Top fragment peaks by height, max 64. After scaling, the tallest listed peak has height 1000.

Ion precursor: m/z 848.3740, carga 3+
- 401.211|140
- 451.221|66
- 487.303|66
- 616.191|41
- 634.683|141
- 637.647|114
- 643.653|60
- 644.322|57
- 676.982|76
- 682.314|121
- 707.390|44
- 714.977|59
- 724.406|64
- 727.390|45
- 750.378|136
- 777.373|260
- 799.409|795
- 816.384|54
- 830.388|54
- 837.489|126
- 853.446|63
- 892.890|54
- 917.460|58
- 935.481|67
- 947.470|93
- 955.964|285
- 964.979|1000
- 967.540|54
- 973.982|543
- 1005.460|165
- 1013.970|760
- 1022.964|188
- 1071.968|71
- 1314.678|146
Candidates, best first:
1. LTADPGGSSETS[Phospho]S[Phospho]QVLENHTKPK | less likely
2. LTADPGGSSET[Phospho]SS[Phospho]QVLENHTKPK | less likely
3. LTADPGGSSET[Phospho]S[Phospho]SQVLENHTKPK | less likely
These differ only in where the modification sits.
Measured neutral mass: 2542.100 Da
Identified fragments (top candidate): 724.406 (y6) | 853.446 (y7) | 1071.968 (y19++) | 401.211 (b4) | 707.390 (y6-NH3) | 830.388 (y14-H3PO4++) | 1022.964 (y19-H3PO4++)

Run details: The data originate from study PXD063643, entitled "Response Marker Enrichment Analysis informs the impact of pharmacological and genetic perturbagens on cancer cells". The biological source of the sample is Homo sapiens. The sample: strain: HL-60; material: acute myeloid leukaemia cell line cells; health: acute myeloid leukaemia; treatment: cytarabine; dose: 2 µM; time: 2 h; extract: phosphopeptide enrichment (TiO2). Proteolysis was carried out with trypsin. Analysis was carried out on Q Exactive.